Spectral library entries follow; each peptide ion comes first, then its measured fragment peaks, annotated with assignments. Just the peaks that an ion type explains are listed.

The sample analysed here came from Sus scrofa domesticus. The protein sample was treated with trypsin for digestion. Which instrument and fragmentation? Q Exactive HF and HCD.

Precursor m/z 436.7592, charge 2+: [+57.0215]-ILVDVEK
1) 143.1181 100 a1
2) 256.2022 21 a2
3) 86.0971 17 imm(L/I)
4) 589.3200 14 y5
5) 147.1131 8 y1
6) 72.0815 8 imm(V)
7) 702.4041 8 y6
8) 276.1558 8 y2
9) 258.1457 7 y2-18
10) 375.2240 6 y3
11) 328.1873 6 int LVD
12) 129.1026 6 y1-18
13) 490.2513 6 y4
14) 84.0815 5 imm(K-17)
15) 215.1030 5 int VD
16) 130.0866 4 y1-17
17) 284.1972 4 b2
18) 314.1707 3 int VDV
19) 187.1074 3 int VD-28
20) 102.0554 2 imm(E)
21) 185.1654 2 int LV-28
22) 344.1458 2 int DVE
23) 213.1598 2 int LV
24) 229.1189 1 int VE
25) 84.0451 1 imm(E-18)
P(correct): 90%